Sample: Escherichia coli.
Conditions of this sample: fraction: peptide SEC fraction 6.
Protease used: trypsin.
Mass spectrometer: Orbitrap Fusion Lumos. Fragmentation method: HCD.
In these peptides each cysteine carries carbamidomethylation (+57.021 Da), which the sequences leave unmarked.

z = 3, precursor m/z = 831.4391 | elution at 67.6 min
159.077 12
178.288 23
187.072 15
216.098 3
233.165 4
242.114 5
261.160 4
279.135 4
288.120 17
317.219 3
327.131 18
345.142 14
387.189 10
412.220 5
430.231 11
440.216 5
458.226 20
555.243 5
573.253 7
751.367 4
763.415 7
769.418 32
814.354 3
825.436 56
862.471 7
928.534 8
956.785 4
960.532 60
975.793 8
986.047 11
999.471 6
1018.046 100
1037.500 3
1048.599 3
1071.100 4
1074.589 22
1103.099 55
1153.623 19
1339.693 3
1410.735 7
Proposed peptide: DATGIDPVSLIAFDKVVM[Oxidation]TADAVK (prob. 0.90)
Share of listed intensity explained: 86%
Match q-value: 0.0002
Protein match: Large ribosomal subunit protein uL4 (rplD, P60725)
Location: 171-194
Fragment ions: 1018.05: y19++, 960.53: y18++, 825.44: p-H2O+++, 1103.10: y21++, 769.42: y22+++, 1074.59: y20++, 458.23: b5, 1153.62: b12, 327.13: b4-H2O, 288.12: b3, 187.07: b2, 345.14: b4, 159.08: a2, 986.05: y19-CH4SO++, 430.23: a5, 387.19: internal TGID, 928.53: y18-CH4SO++, 1410.74: y13, 573.25: b6, 862.47: y16++, 440.22: b5-H2O, 555.24: b6-H2O, 1071.10: y21-CH4SO++, 751.37: y7, 1339.69: y12, 317.22: y3